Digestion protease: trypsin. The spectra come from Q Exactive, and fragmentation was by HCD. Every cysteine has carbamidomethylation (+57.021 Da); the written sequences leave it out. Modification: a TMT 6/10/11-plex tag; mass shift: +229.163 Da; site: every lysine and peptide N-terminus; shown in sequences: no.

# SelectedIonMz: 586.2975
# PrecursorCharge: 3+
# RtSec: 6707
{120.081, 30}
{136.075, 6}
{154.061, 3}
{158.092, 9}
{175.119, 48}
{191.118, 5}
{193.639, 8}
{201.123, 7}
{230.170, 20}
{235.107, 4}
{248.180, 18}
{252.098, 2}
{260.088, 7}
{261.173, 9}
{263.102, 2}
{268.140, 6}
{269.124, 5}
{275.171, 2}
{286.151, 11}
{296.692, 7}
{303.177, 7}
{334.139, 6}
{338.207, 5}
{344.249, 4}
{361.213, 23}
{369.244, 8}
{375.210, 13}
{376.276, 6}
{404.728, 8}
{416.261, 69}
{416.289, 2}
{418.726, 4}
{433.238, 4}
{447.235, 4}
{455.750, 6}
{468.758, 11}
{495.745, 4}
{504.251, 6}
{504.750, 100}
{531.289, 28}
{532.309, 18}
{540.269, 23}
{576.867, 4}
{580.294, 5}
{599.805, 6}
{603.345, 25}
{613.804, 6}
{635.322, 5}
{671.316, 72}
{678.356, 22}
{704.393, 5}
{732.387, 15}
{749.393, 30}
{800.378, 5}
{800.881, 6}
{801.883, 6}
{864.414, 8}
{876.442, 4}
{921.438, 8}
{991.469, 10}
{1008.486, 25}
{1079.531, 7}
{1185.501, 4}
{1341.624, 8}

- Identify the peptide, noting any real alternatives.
  RYAESGDAFDIQR
How sure: secure, 99%

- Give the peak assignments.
  175.119 (y1), 303.177 (y2), 416.261 (y3), 531.289 (y4), 678.356 (y5), 749.393 (y6), 864.414 (y7), 921.438 (y8), 193.639 (b1++), 275.171 (b2++), 375.210 (b4++), 418.726 (b5++), 447.235 (b6++), 1008.486 (b7), 504.750 (b7++), 1079.531 (b8), 540.269 (b8++), 613.804 (b9++), 1341.624 (b10), 671.316 (b10++), 158.092 (y1-NH3), 286.151 (y2-NH3), 532.309 (b2-NH3), 603.345 (b3-NH3), 732.387 (b4-NH3), 876.442 (b6-NH3), 991.469 (b7-NH3), 495.745 (b7-H2O++), 580.294 (precursor-H2O+++), 235.107 (internal YA), 260.088 (internal SGD), 263.102 (internal FD), 334.139 (internal DAF), 120.081 (Imm-F), 136.075 (Imm-Y), 230.170 (whole tag)

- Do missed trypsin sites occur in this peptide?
  Yes: after R1 (1 in all).

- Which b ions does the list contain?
  b1, b2, b4, b5, b6, b7, b8, b9 and b10.